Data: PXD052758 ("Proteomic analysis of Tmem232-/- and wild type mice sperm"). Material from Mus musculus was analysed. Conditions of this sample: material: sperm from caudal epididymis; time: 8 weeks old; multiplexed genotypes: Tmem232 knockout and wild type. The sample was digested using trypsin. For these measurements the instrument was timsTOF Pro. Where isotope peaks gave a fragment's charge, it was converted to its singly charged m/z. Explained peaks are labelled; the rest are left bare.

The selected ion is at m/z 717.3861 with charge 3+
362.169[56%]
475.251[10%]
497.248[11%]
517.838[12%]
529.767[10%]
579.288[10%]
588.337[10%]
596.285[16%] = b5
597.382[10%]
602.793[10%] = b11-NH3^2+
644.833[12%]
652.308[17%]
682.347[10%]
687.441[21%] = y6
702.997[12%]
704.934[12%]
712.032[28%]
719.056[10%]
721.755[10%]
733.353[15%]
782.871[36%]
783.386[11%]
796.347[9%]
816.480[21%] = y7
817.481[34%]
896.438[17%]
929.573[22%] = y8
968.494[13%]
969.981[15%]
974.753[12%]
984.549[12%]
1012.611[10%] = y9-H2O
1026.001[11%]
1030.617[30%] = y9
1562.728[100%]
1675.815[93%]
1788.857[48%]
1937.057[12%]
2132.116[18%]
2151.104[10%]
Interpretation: VDIMHGLEPQTIESINILK
Probability correct: 0.90
PTMs: none; Elemental formula: C95H160N24O30S; Mass error: -4.1 ppm; Explained intensity: 16%; Bond coverage: 5 of 18; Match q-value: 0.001; Protein's organism: Mus musculus; Cleavage: one end was not made by the enzyme; Stretches of unproven order: V1-H5, G6-Q10, S14-K19